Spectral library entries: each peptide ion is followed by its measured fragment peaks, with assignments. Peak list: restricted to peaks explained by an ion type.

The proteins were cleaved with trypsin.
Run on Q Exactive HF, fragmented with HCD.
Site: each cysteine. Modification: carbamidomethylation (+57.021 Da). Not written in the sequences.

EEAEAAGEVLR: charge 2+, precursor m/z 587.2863
102.0557 / 19 (a1)
175.1188 / 50 (y1)
231.0979 / 37 (a2)
241.0815 / 22 (b2-H2O)
259.0923 / 36 (b2)
312.1187 / 42 (b3-H2O)
573.3356 / 60 (y5)
644.3708 / 100 (y6)
715.4100 / 87 (y7)
844.4515 / 36 (y8)
915.4883 / 62 (y9)
Assignment confidence: 90%

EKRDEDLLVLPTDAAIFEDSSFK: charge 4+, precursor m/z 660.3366
120.0806 / 58 (Imm-F)
129.1019 / 11 (y1-H2O)
130.0860 / 6 (y1-NH3)
147.1122 / 9 (y1)
171.1122 / 6 (internal PT-CO)
181.0962 / 8 (internal PT-H2O)
199.1072 / 5 (internal PT)
249.1223 / 8 (internal FE-CO)
277.1165 / 7 (internal FE)
294.1796 / 12 (y2)
296.1230 / 21 (internal PTD-H2O)
314.1333 / 42 (internal PTD)
381.2114 / 11 (y3)
385.1699 / 22 (internal PTDA)
392.1435 / 6 (internal FED)
427.2168 / 13 (internal LPTD)
430.1935 / 8 (y7++)
443.7157 / 5 (b7++)
456.2067 / 12 (internal PTDAA)
468.2438 / 18 (y4)
491.2529 / 6 (b8-H2O++)
500.2573 / 14 (b8++)
540.7862 / 7 (b9-H2O++)
549.7908 / 32 (b9++)
569.2913 / 6 (internal PTDAAI)
583.2693 / 26 (y5)
597.3276 / 4 (b10-H2O++)
606.3327 / 39 (b10++)
694.3021 / 7 (y6-H2O)
712.3124 / 40 (y6)
762.8958 / 22 (b13++)
773.3395 / 6 (b6)
798.4153 / 11 (b14++)
833.9327 / 10 (b15++)
841.3655 / 4 (y7-H2O)
859.3801 / 100 (y7)
886.4208 / 7 (b7)
972.4620 / 30 (y8)
999.5101 / 15 (b8)
1043.4988 / 11 (y9)
1070.5737 / 4 (a9)
1098.5748 / 31 (b9)
1183.6705 / 7 (a10)
1211.6584 / 43 (b10)
1229.5608 / 4 (y11)
Assignment confidence: 99%

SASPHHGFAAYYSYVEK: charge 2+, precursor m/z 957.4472
110.0717 / 25 (Imm-H)
120.0808 / 18 (Imm-F)
129.1023 / 53 (y1-H2O)
130.0861 / 25 (y1-NH3)
131.0810 / 11 (a2)
136.0756 / 100 (Imm-Y)
147.1129 / 31 (y1)
159.0765 / 11 (b2)
223.1069 / 12 (internal YS-CO)
229.1174 / 13 (internal VE)
235.1187 / 25 (internal PH)
251.1023 / 17 (internal YS)
258.1442 / 29 (y2-H2O)
276.1555 / 18 (y2)
375.2224 / 23 (y3)
480.2198 / 35 (b5)
589.2851 / 25 (a6)
617.2771 / 14 (b6)
625.3202 / 25 (y5)
679.7984 / 30 (b13-H2O++)
834.8942 / 26 (y14++)
892.4014 / 23 (b9)
948.4368 / 13 (precursor-H2O++)
963.4418 / 20 (b10)
1126.5073 / 24 (b11)
1297.6084 / 19 (y11)
Assignment confidence: 99%

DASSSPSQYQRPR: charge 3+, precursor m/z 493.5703
101.0714 / 4 (Imm-Q)
112.0873 / 3 (Imm-R-NH3)
136.0757 / 6 (Imm-Y)
157.0968 / 6 (internal SP-CO)
158.0923 / 4 (y1-NH3)
159.0764 / 93 (a2)
169.0608 / 3 (b2-H2O)
175.1187 / 12 (y1)
185.0920 / 5 (internal SP)
187.0712 / 33 (b2)
256.0925 / 6 (b3-H2O)
272.1714 / 14 (y2)
274.1034 / 8 (b3)
313.1505 / 4 (internal PSQ)
467.7470 / 12 (y7++)
476.2115 / 4 (internal PSQY)
507.7605 / 15 (y8-NH3++)
516.2723 / 63 (y8++)
550.7824 / 3 (y9-H2O++)
551.2744 / 4 (y9-NH3++)
559.7888 / 33 (y9++)
594.3018 / 5 (y10-H2O++)
594.7958 / 3 (y10-NH3++)
603.3044 / 47 (y10++)
637.8140 / 6 (y11-H2O++)
646.8204 / 100 (y11++)
702.3683 / 9 (y5-NH3)
830.4260 / 4 (y6-NH3)
917.4542 / 7 (y7-NH3)
1014.5118 / 5 (y8-NH3)
Assignment confidence: 99%